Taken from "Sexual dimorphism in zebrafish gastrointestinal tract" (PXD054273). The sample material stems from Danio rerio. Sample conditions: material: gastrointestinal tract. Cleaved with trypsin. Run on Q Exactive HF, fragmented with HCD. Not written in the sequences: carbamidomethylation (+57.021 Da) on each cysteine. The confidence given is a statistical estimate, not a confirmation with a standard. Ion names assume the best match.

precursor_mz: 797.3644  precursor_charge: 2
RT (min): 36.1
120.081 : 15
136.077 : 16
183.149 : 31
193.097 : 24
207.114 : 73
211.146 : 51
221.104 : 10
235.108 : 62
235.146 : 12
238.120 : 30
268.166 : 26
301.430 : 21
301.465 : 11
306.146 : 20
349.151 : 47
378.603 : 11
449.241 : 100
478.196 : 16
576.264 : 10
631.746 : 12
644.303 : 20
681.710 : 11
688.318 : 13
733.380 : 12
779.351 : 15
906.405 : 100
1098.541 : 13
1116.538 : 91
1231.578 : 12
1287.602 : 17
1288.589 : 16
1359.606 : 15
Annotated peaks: 906.405 = y8, 1116.538 = y10 +PL, 1231.578 = y11 +D, 1288.589 = y12 +G, 1359.606 = y13 +A, 235.108 = b2 +SF, 306.146 = b3 +A, 478.196 = b5 +GD, 688.318 = b7 +PL, 1098.541 = y10-18, 207.114 = a2, 183.149 = internal PL-28, 211.146 = internal PL, 120.081 = imm(F)
Assignment: SFAGDPLPESESTEK
Match confidence: more likely than not, 80%